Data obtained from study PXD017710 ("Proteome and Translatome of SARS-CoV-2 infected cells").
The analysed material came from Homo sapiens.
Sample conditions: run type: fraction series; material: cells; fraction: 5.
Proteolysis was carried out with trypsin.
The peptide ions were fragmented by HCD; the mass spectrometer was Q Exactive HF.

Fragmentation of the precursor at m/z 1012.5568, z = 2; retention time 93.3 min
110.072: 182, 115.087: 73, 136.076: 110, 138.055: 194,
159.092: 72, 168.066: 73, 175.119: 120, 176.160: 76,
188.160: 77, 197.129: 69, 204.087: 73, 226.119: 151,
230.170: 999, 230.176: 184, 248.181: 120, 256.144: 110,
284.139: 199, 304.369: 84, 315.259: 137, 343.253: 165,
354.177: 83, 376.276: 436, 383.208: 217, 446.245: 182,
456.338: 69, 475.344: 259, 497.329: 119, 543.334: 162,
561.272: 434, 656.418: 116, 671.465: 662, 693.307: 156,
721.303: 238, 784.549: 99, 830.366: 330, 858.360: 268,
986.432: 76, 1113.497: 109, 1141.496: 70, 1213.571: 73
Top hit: [TMT6plex]-TDDC[Carbamidomethyl]HPWVLPVVK[TMT6plex] (confidence 0.99)
Precursor mass error: +1.2 ppm | Share of listed intensity explained: 63% | Bond coverage: 9 of 12 | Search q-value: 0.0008 | Protein's organism: Homo sapiens | Neutral mass: 2023.099 Da | Residues whose order the peaks leave open: T1-D2, P6-W7, P10-V11
Fragment assignments: {"y1": 376.28, "y2": 475.34, "y4": 671.47, "y5": 784.55, "b2": 446.25, "b3": 561.27, "b4": 721.30, "b5": 858.36, "b7": 1141.50, "a4": 693.31, "a5": 830.37, "a7": 1113.50, "int PWV": 383.21, "imm. H": 110.07, "imm. W": 159.09, "intact tag": 230.17}